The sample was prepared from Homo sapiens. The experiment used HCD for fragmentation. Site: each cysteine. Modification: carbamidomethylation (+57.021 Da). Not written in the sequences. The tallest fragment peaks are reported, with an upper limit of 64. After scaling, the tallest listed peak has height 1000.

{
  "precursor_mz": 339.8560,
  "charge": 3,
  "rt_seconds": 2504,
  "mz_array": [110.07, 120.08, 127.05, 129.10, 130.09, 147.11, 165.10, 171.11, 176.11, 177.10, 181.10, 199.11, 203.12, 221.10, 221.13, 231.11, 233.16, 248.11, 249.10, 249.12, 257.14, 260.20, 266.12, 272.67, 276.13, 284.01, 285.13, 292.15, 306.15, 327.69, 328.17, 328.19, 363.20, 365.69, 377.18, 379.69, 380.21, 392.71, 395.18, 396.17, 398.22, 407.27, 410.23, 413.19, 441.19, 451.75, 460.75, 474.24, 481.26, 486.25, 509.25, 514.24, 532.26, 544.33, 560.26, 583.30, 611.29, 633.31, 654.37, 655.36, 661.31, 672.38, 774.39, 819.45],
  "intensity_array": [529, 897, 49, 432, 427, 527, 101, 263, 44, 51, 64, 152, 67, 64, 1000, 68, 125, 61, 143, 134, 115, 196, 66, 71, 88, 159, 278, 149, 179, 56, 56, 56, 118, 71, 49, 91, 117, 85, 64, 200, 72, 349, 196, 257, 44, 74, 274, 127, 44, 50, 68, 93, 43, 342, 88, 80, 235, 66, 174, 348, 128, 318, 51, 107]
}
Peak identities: y1 +K at 147.11; y2 +L at 260.20; y3 +F at 407.27; y4 +H at 544.33; y4^2 at 272.67; y5 +Q at 672.38; y6 +F at 819.45; y6^2 at 410.23; y7^2 +T at 460.75; b2 +PT at 199.11; b4 +FQ at 474.24; b5 +H at 611.29; b5^2 at 306.15; b6^2 +F at 379.69; y1-18 at 129.10; y1-17 at 130.09; y5-17 at 655.36; y7-18^2 at 451.75; b2-18 at 181.10; b3-18 at 328.17; a2 at 171.11; a5 at 583.30; internal-TF-28 at 221.13; internal-TF-18 at 231.11; internal-TF at 249.12; internal-HF-28 at 257.14; internal-QH at 266.12; internal-FQ at 276.13; internal-HF at 285.13; internal-TFQ at 377.18; internal-HFL at 398.22; internal-FQH at 413.19; internal-TFQH at 514.24; internal-FQHF at 560.26; immonium H at 110.07; immonium F at 120.08
ID: PTFQHFLK (0.99)
Explained intensity: 78%
Organism: Homo sapiens